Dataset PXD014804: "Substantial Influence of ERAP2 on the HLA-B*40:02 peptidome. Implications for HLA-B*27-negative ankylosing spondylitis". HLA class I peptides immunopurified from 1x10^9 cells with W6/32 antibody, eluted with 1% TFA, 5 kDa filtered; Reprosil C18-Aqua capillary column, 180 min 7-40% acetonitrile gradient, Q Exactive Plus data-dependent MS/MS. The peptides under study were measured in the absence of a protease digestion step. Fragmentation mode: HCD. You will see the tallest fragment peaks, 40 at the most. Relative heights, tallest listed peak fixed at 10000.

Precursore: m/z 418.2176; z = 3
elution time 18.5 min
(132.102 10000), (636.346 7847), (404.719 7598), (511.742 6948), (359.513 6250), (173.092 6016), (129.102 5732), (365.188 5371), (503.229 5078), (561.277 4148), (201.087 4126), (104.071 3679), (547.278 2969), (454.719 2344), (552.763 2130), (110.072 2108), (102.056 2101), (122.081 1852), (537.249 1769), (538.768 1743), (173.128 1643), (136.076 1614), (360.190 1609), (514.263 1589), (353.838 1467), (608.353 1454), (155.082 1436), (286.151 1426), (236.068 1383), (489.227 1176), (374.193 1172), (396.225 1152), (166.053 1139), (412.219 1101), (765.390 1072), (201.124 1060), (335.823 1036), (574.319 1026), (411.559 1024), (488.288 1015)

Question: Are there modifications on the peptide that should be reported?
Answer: The answer is no.

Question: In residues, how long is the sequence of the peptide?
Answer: The peptide has 10 residues.

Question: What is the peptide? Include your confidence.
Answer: RENHKNENVL
Chance of being right: 99%

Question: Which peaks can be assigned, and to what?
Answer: 102.056 = immonium E | 110.072 = immonium H | 132.102 = y1+ | 286.151 = b2+ | 412.219 = p-H2O+++ | 454.719 = b7++ | 503.229 = b8-NH3++ | 511.742 = b8++ | 537.249 = b4+ | 552.763 = b9-NH3++ | 561.277 = b9++

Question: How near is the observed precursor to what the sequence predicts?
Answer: From the calculated m/z, 418.2179, an error of -0.8 ppm follows.

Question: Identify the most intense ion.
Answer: m/z 132.102 = y1+; the last residue (L), charge 1+.

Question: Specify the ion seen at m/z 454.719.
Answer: The signal at m/z 454.719 corresponds to b7++, namely the first 7 residues (RENHKNE), charge 2+.